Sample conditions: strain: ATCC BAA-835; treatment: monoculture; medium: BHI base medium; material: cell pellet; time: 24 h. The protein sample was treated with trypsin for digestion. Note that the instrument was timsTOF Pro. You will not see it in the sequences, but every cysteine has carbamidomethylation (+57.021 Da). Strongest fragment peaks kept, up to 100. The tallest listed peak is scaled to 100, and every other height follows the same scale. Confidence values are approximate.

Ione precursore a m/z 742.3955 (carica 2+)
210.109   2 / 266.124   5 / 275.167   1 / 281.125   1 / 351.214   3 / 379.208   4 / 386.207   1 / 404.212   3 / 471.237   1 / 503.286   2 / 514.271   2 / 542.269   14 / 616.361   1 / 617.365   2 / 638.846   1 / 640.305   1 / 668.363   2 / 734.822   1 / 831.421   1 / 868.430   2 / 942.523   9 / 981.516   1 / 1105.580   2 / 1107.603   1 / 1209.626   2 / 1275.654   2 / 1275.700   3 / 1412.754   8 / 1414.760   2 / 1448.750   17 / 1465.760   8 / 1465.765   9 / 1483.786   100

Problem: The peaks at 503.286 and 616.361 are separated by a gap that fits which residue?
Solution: The two peaks differ by 113.075; this matches leucine or isoleucine (L/I), residue mass 113.084.

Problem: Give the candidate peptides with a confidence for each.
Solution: AHGLYPTQIVEAGK [near certain]

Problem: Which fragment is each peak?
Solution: 275.167 = y(3)+ +AGK, 404.212 = y(4)+ +E, 503.286 = y(5)+ +V, 616.361 = y(6)+ +I, 942.523 = y(9)+ +PTQ, 1105.580 = y(10)+ +Y, 1275.700 = y(12)+ +GL, 1412.754 = y(13)+ +H, 266.124 = b(3)+ +AHG, 379.208 = b(4)+ +L, 542.269 = b(5)+ +Y, 868.430 = b(8)+ +PTQ, 981.516 = b(9)+ +I, 1209.626 = b(11)+ +VE, 386.207 = y(4)-H2O+, 351.214 = a(4)+, 1483.786 = precursor+, 471.237 = internal HGLY, 668.363 = internal PTQIVE

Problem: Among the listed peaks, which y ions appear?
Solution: y3, y4, y5, y6, y9, y10, y12 and y13.

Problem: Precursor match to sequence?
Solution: Theory gives m/z 742.3988; the error is then -4.5 ppm.